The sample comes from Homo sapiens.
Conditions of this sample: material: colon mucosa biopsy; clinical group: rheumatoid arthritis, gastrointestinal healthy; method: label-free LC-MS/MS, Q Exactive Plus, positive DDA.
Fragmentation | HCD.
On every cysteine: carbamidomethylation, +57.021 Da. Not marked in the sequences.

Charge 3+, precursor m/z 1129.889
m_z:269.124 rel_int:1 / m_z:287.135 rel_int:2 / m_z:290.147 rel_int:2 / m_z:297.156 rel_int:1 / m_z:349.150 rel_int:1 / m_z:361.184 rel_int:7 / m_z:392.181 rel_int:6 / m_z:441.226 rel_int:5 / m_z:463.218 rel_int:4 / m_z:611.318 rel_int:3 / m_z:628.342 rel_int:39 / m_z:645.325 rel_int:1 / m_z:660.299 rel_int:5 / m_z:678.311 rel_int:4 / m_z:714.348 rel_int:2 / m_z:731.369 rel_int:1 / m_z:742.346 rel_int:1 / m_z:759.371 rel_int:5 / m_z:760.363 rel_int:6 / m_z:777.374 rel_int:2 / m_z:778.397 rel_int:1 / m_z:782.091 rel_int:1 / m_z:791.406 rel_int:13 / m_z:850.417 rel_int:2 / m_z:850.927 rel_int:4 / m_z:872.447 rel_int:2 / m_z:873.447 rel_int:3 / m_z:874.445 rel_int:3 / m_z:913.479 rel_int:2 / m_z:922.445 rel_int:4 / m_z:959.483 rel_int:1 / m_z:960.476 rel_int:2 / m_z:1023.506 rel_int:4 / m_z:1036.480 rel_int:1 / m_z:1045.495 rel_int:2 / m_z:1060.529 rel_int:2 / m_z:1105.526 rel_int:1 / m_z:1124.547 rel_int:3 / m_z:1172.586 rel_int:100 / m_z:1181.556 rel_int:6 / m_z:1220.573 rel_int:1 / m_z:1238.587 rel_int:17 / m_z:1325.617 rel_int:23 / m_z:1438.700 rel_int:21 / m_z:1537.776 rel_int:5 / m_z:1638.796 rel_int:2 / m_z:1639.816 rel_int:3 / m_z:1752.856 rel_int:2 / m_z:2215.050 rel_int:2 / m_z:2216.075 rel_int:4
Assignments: 290.147 -> y2, 361.184 -> y3, 628.342 -> y6, 791.406 -> y7, 922.445 -> y8, 1023.506 -> y9, 1124.547 -> y10, 1181.556 -> y11, 1238.587 -> y12, 1325.617 -> y13, 1438.700 -> y14, 1537.776 -> y15, 611.318 -> y6-NH3, 1220.573 -> y12-H2O, 1105.526 -> y21-H2O^2, 392.181 -> a3, 349.150 -> internal YAN, 463.218 -> internal DLYA
Proposed sequence: MKCDIDIRKDLYANNVLSGGTTMYPGIADR (good)
Modifications: only the fixed ones | Elemental formula: C144H235N41O47S3 | Monoisotopic mass: 3386.6421 Da | Intensity explained: 47% | Bonds covered: 12 of 29 | Neutral mass: 3386.645 Da